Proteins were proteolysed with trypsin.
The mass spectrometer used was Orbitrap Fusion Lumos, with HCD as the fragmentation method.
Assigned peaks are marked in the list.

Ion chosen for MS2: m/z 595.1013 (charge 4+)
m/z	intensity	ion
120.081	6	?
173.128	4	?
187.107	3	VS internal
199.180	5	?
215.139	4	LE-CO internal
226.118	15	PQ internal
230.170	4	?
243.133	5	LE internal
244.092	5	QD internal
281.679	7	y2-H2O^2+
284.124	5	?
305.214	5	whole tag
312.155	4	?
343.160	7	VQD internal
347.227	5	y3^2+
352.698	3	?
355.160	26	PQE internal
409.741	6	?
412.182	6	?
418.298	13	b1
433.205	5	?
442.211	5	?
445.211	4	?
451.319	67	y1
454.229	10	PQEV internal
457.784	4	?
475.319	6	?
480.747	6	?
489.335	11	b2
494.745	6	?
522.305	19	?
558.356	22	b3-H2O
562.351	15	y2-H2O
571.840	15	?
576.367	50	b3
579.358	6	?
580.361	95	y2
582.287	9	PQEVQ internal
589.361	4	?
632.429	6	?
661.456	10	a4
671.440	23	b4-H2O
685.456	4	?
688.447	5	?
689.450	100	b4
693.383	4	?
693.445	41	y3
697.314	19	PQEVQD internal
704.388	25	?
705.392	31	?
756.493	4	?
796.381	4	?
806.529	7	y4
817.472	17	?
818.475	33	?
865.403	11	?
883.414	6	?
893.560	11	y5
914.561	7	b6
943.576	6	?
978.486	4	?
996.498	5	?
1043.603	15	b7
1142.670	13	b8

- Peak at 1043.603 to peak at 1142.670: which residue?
  Spacing 99.067 -> valine (V), residue mass 99.068.

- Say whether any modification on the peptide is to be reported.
  Yes. To be listed: a TMTpro tag on the N-terminus and a TMTpro tag on K16.

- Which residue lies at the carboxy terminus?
  Lysine, i.e. K.

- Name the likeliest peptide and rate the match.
    [+304.2071]-IASLPQEVQDVSLLEK[+304.2071] 0.99

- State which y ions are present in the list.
  y1, y2, y3, y4 and y5.

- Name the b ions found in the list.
  b1, b2, b3, b4, b6, b7 and b8.

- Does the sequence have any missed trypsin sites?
  Zero missed sites.